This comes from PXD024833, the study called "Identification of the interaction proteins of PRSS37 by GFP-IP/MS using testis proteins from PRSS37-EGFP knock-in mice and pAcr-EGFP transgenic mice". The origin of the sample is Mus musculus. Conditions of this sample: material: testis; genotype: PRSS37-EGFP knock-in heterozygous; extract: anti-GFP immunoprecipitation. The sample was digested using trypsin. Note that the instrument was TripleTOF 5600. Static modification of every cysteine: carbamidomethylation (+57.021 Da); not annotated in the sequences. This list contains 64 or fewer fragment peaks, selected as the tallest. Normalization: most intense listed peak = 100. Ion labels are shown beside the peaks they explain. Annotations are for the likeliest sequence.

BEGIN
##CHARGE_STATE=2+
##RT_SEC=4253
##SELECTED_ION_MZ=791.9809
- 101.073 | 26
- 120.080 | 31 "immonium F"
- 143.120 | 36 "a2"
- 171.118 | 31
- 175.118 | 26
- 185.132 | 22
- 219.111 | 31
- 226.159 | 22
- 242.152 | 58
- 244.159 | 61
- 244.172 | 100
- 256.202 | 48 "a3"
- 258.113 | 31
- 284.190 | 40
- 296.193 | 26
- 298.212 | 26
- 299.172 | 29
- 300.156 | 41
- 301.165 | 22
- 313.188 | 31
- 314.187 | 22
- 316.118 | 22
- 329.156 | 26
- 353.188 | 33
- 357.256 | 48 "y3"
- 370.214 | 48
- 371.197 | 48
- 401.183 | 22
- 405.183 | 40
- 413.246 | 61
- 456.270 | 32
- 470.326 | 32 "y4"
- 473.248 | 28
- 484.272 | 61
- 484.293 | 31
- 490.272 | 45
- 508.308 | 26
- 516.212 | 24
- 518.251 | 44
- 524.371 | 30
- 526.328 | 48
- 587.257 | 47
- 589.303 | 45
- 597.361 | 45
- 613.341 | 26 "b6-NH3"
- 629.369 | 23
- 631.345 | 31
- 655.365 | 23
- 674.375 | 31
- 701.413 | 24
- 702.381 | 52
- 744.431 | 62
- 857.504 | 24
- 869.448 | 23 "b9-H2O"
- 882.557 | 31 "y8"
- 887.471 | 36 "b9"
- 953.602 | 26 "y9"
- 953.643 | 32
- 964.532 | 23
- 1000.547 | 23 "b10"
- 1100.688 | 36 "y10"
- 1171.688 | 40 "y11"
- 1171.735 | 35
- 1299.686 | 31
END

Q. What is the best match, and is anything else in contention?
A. LGIQAFADALLIIPK [0.99]

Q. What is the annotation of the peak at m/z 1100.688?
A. The ion y10 accounts for m/z 1100.688: the last 10 residues (FADALLIIPK), charge 1+.